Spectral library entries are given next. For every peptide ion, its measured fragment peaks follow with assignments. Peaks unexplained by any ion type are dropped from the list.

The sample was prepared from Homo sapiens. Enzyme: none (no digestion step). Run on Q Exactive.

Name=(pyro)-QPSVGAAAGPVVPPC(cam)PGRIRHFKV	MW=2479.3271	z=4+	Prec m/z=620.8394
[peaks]
110.072 3 = imm. H; 120.081 1 = imm. F; 129.066 1 = int GA; 143.082 1 = int AA; 155.082 3 = int GP; 181.097 1 = a2; 197.128 3 = y3++; 200.103 4 = int GAA
209.092 3 = b2; 228.135 2 = int VGA; 254.148 1 = int GPV; 296.124 2 = b3; 367.198 5 = a4; 377.184 1 = b4-H2O; 395.192 3 = b4; 452.216 5 = b5
523.251 3 = b6; 594.287 3 = b7; 722.344 3 = b9; 944.023 3 = y17++; 1366.742 5 = y11; 1463.803 100 = y12; 1562.873 20 = y13; 1758.997 26 = y15
1816.016 20 = y16
P(correct): 99%

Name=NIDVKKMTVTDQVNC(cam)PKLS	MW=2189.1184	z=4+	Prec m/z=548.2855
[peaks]
101.071 11 = imm. Q; 106.050 28 = y1; 133.043 16 = imm. C(cam); 200.140 100 = a2; 201.123 7 = y2-H2O; 219.135 7 = y2; 228.134 29 = b2; 343.162 12 = b3
347.228 7 = y3; 444.281 39 = y4; 604.310 15 = y5; 623.321 25 = b11++; 678.845 10 = b12-NH3++; 687.356 20 = b12++; 718.352 39 = y6; 1095.563 90 = prec++
P(correct): 99%

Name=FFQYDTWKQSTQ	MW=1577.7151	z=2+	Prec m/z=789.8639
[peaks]
101.070 46 = imm. Q; 120.081 100 = imm. F; 130.050 27 = y1-NH3; 136.076 28 = imm. Y; 147.076 47 = y1; 159.092 12 = imm. W; 248.124 21 = y2; 267.149 74 = a2
295.144 30 = b2; 423.203 29 = b3; 591.308 28 = y5; 633.791 7 = y10-H2O++; 777.384 23 = y6; 861.416 7 = y7-NH3; 878.424 9 = y7; 993.455 23 = y8
1156.526 15 = y9; 1267.561 6 = y10-NH3
P(correct): 99%

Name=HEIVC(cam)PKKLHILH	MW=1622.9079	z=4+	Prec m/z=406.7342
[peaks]
110.072 21 = imm. H; 133.043 8 = imm. C(cam); 156.077 13 = y1; 251.150 2 = y2-H2O; 260.156 3 = y4++; 267.108 3 = b2; 362.181 1 = b3-H2O; 380.194 6 = b3
479.264 5 = b4; 985.630 11 = y8; 1623.912 100 = prec
P(correct): 99%